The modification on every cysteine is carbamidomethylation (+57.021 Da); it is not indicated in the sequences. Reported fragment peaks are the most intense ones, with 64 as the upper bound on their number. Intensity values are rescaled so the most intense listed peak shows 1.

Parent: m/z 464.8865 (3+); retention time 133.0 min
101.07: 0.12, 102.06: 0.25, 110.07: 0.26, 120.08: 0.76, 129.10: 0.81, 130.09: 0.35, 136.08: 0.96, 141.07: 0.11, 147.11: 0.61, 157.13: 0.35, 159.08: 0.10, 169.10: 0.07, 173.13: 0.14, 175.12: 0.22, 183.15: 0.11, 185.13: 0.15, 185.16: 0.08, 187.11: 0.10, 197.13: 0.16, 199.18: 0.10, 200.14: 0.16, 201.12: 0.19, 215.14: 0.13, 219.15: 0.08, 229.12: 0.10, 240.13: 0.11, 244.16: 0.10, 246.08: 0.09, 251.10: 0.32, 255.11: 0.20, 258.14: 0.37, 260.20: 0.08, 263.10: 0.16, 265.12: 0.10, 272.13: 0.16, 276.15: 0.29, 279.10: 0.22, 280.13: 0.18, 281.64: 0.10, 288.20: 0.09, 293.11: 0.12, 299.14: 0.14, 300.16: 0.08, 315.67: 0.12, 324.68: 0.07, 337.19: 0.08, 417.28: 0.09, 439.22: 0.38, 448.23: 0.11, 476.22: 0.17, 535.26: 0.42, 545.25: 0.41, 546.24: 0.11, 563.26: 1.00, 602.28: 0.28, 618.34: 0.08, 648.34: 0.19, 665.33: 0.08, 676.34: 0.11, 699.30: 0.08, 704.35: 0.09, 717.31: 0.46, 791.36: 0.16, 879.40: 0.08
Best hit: DRFGSIDYYEK
Est. probability: 99%
Elemental formula: C63H89N15O21
Calculated monoisotopic mass: 1391.6357 Da
Precursor error: +1.4 ppm
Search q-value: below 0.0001
Organism: Danio rerio
Order not fixed by the main ion series: D1-R2, F3-G4
What each peak is: 102.06 [imm(E)]; 120.08 [imm(F)]; 129.10 [y1-H2O]; 130.09 [y1-NH3]; 136.08 [imm(Y)]; 147.11 [y1]; 173.13 [int(SI-CO)]; 201.12 [int(SI)]; 229.12 [int(ID)]; 251.10 [int(DY-CO)]; 255.11 [b2-NH3]; 258.14 [y2-H2O]; 265.12 [int(YE-CO)]; 272.13 [b2]; 276.15 [y2]; 279.10 [int(DY)]; 293.11 [int(YE)]; 439.22 [y3]; 448.23 [a4]; 476.22 [b4]; 535.26 [a5]; 545.25 [b5-H2O]; 563.26 [b5]; 602.28 [y4]; 648.34 [a6]; 676.34 [b6]; 699.30 [y5-H2O]; 717.31 [y5]; 791.36 [b7]

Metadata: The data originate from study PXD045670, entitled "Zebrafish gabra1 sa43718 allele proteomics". Sampled organism(s): Danio rerio. Conditions of this sample: material: whole brain homogenate. For digestion, trypsin was used. Acquisition was done on Q Exactive.